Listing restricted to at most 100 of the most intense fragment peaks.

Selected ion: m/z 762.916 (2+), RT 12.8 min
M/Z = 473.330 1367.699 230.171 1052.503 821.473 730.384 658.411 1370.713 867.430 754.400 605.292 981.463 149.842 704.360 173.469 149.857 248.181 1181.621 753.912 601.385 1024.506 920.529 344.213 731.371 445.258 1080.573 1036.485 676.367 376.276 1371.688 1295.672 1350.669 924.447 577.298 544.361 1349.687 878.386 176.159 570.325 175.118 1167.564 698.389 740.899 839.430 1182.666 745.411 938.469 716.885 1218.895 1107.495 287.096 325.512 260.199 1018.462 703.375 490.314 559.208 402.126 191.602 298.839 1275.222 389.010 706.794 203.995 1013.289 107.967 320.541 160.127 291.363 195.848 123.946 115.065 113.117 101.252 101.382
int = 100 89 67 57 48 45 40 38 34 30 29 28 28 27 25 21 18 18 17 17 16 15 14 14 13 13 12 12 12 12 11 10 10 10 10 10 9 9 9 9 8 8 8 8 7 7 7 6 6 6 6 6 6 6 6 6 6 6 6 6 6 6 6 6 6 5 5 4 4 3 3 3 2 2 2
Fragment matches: 473.33 (y2), 230.17 (tag ion), 1052.50 (b8), 821.47 (y6), 658.41 (y5), 867.43 (b5), 754.40 (p-NH3++), 605.29 (b3), 981.46 (b7), 704.36 (b4), 1181.62 (y9), 753.91 (p-H2O++), 601.39 (y4), 1024.51 (a8), 920.53 (y7), 344.21 (b1), 445.26 (b2), 1080.57 (y8), 676.37 (a4), 376.28 (y1), 924.45 (b6), 577.30 (a3), 544.36 (y3), 839.43 (a5)
Top hit: (tmt)-NTC(cam)VYGGAPK(tmt) - 99%
Theoretical neutral mass: 1523.8172 Da
Bond coverage: 9 of 9
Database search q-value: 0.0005
Protein match: RNA helicase (CHLRE_01g021600v5, A0A2K3E652)
Location: 228-237
Precursor neutral mass: 1523.817 Da

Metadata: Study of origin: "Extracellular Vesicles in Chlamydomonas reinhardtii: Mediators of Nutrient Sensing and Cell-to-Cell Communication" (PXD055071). In terms of species, the sample is from Chlamydomonas reinhardtii. Experimental condition: material: extracellular vesicles from culture medium. For digestion, trypsin was used. Run on Orbitrap Fusion, fragmented with HCD.